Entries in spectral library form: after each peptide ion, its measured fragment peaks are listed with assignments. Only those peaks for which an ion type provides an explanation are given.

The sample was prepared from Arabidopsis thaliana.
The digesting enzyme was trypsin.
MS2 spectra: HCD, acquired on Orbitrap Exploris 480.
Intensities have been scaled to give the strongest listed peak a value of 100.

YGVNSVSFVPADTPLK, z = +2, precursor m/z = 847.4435
[120.081:20.3] <immonium F>
[129.102:30.8] <y1-H2O>
[130.086:8.8] <y1-NH3>
[136.076:57.7] <immonium Y>
[147.113:19.9] <y1>
[169.097:5.1] <internal PA>
[183.149:12.7] <internal PL-CO>
[197.128:4.6] <internal VP>
[202.082:9.6] <internal NS>
[211.145:10.8] <internal PL>
[214.119:7.3] <internal VN>
[221.092:26.5] <b2>
[260.194:5.2] <y2>
[271.140:6.5] <internal GVN>
[283.140:9.0] <internal VNS-H2O>
[284.125:6.6] <internal PAD>
[301.150:9.4] <internal VNS>
[320.159:13.1] <b3>
[357.250:37.5] <y3>
[385.173:13.7] <internal PADT>
[434.201:6.2] <b4>
[458.298:31.1] <y4>
[503.223:7.7] <b5-H2O>
[504.211:5.1] <b5-NH3>
[521.237:6.7] <b5>
[595.312:4.6] <internal PADTPL>
[602.292:4.8] <b6-H2O>
[723.401:7.2] <y7-H2O>
[741.415:100.0] <y7>
[840.485:21.0] <y8>
[987.543:16.0] <y9>
[1074.585:67.6] <y10>
[1173.664:19.3] <y11>
[1260.680:12.0] <y12>
[1374.712:7.3] <y13>
[1530.728:7.6] <b15-NH3>
Confidence: 0.99